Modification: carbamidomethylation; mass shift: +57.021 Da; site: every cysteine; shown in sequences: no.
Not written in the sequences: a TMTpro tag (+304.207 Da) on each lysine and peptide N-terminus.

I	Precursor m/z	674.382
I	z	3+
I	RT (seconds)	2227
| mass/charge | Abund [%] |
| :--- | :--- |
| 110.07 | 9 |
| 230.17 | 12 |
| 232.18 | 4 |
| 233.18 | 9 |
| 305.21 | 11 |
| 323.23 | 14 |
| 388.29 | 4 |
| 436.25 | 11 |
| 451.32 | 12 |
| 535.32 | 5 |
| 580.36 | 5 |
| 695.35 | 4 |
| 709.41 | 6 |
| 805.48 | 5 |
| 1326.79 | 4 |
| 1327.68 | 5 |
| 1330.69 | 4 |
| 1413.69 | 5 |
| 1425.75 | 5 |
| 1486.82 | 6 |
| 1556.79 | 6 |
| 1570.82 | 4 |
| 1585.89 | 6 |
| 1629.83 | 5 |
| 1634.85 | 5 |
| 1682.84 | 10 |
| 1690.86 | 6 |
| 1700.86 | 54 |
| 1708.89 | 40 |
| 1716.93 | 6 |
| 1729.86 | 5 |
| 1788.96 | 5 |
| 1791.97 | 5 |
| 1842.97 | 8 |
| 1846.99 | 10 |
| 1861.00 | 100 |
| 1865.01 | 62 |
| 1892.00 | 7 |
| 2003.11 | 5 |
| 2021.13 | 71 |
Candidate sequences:
- MVCANKEEK [0.90]
Modifications: only the fixed ones | Molecular formula: C68[13C]21H152N16[15N]6O25S2 | Bonds covered: 6 of 8 | Protein: Glutathione reductase (Gsr, P70619) | Location: 367-375 | Neutral mass: 2020.124 Da | Order not fixed by the main ion series: A4-K6
Annotation:
m/z 305.21: whole tag
m/z 436.25: b1
m/z 451.32: y1
m/z 535.32: b2
m/z 580.36: y2
m/z 695.35: b3
m/z 709.41: y3
m/z 1326.79: y6
m/z 1486.82: y7
m/z 1570.82: b8
m/z 1585.89: y8
m/z 2021.13: prec

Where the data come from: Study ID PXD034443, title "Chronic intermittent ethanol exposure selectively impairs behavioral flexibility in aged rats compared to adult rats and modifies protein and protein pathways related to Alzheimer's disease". The origin of the sample is Rattus norvegicus. Sample conditions: material: hippocampus; time: aged (70 weeks old at start); tmt mix: ethanol gavage and water gavage rats; fraction: 9. Peptides were generated by digestion with trypsin. The mass spectrometer used for acquisition was Q Exactive HF.